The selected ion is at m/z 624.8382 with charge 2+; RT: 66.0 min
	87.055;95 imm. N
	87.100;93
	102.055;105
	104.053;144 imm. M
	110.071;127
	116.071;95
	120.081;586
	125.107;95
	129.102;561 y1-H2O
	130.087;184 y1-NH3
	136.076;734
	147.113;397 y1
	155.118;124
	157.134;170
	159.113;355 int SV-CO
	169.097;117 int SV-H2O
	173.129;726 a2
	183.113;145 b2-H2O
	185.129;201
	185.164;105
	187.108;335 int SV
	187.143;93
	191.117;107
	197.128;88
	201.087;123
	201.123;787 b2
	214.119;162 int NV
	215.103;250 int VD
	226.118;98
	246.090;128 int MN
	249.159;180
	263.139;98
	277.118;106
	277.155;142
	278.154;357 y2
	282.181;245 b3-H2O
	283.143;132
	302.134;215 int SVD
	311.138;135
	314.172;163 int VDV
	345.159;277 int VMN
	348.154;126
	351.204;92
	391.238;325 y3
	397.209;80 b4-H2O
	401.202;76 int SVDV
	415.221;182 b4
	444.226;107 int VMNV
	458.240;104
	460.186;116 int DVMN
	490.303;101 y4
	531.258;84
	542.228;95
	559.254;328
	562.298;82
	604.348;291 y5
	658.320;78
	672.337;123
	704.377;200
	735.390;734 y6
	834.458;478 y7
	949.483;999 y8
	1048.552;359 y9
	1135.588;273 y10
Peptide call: LSVDVMNVIMK
Probability correct: 99%
Mods: none
Precursor mass error: +0.1 ppm
Share of listed intensity explained: 66%
Neutral mass: 1247.662 Da

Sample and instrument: Species: Maribacter sp. MAR_2009_72. Sample details: strain: MAR_2009_72 (DSM 29384); material: cells; medium: HaHa_100V with 0.3 g/L casamino acids; treatment: galactose; dose: 2 g/L; time: harvest at OD600 0.25. Digestion: trypsin. Which instrument and fragmentation? Q Exactive HF and HCD.